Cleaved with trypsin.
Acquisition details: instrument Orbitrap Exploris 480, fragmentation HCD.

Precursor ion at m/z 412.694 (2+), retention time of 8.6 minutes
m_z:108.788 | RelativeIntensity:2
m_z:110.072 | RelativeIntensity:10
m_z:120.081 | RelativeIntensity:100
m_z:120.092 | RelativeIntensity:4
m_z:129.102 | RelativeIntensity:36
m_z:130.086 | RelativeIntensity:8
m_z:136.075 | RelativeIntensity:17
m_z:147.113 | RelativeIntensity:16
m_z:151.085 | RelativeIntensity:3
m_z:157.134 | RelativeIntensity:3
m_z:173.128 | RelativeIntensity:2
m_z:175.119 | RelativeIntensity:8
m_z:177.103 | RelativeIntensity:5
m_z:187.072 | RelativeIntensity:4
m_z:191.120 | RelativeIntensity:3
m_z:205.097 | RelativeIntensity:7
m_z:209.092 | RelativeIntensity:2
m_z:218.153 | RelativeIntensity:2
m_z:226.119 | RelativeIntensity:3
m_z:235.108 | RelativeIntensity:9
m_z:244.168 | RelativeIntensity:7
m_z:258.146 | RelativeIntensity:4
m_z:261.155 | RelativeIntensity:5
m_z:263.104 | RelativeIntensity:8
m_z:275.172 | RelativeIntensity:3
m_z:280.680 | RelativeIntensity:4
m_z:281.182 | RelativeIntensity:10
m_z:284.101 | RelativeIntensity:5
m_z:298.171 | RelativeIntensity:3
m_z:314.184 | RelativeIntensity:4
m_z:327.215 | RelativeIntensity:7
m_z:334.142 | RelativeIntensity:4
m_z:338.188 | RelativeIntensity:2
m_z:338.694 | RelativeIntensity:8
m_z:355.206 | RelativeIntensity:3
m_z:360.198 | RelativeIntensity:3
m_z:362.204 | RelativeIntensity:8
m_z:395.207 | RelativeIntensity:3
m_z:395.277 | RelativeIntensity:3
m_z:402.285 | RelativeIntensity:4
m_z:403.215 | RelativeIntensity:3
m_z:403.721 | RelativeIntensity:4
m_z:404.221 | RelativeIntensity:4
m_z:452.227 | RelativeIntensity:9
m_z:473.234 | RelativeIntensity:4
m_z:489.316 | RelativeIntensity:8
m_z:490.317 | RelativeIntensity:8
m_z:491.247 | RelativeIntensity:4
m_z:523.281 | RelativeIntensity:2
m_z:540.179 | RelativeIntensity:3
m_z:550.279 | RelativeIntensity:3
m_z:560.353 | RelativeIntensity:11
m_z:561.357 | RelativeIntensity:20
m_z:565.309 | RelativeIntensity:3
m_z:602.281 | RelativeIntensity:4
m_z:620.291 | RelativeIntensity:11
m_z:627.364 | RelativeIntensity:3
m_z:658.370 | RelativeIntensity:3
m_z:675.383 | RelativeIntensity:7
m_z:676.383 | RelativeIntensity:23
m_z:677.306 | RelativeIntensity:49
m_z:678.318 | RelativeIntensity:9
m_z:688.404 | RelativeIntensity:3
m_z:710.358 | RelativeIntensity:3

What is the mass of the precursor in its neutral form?
By the relation M = (m/z − 1.00728) × 2, M is 823.373 Da.

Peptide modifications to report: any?
The answer is no.

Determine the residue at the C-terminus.
K, lysine.

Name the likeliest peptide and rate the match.
#1 FGEESQK: confident

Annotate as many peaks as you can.
m/z 120.081: immonium F
m/z 129.102: y1-18
m/z 130.086: y1-17
m/z 147.113: y1
m/z 177.103: a2
m/z 187.072: int(GE)
m/z 205.097: b2
m/z 258.146: y2-17
m/z 275.172: y2
m/z 334.142: b3
m/z 362.204: y3
m/z 473.234: y4-18
m/z 491.247: y4
m/z 602.281: y5-18
m/z 620.291: y5
m/z 677.306: y6
Another precursor seems to contribute: FDASVKR (2+, m/z 411.73): y1 175.119, b2 263.104, y3 402.285, y4 489.316, y5 560.353, y6 675.383